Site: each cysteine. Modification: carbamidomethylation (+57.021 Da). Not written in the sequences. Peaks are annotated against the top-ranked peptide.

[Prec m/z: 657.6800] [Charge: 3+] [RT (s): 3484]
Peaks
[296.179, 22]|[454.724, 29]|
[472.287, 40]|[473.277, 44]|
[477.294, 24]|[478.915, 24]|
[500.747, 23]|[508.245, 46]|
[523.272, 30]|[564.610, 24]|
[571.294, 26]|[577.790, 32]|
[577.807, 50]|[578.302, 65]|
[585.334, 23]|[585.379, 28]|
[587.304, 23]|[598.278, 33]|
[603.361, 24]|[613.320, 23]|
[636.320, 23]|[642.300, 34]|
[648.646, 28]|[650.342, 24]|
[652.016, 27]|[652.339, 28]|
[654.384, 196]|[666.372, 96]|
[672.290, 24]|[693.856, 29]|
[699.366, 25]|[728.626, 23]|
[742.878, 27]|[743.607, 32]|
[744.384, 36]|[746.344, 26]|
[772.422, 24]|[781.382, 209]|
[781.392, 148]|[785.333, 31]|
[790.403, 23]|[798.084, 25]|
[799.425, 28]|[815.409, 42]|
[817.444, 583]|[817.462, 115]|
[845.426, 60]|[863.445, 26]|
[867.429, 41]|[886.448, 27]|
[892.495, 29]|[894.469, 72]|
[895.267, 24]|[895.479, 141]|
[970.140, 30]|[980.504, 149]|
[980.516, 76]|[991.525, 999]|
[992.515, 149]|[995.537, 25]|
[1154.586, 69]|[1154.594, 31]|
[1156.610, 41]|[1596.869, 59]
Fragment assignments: 666.372 y5 | 781.392 y6 | 894.469 y7 | 991.525 y8 | 1154.586 y9 | 577.790 y9++ | 654.384 b6 | 817.444 b7 | 980.504 b8 | 863.445 b14++ | 799.425 b7-H2O | 587.304 b10-NH3++ | 781.382 b13-NH3++ | 652.016 precursor-NH3+++ | 473.277 int(PVLY)
Possible sequences:
- TDKPVLYYPLDSWFVK [fairly high, 90%]
Chemical formula: C97H139N19O25 | Error: -0.4 ppm | Share of listed intensity explained: 59% | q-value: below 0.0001 | From protein: Isoleucine--tRNA ligase (ileS, A0A3M7TE46) | Taxon: Chryseobacterium nematophagum | Stretches of unproven order: T1-L6, S12-F14, V15-K16

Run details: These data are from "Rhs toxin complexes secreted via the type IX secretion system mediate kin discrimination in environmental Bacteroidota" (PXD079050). Sample source (organism): Chryseobacterium nematophagum. The sample: material: culture supernatant (secreted proteins); time: overnight culture; extract: TCA precipitation. Proteins were subjected to digestion with trypsin. Spectra from timsTOF HT.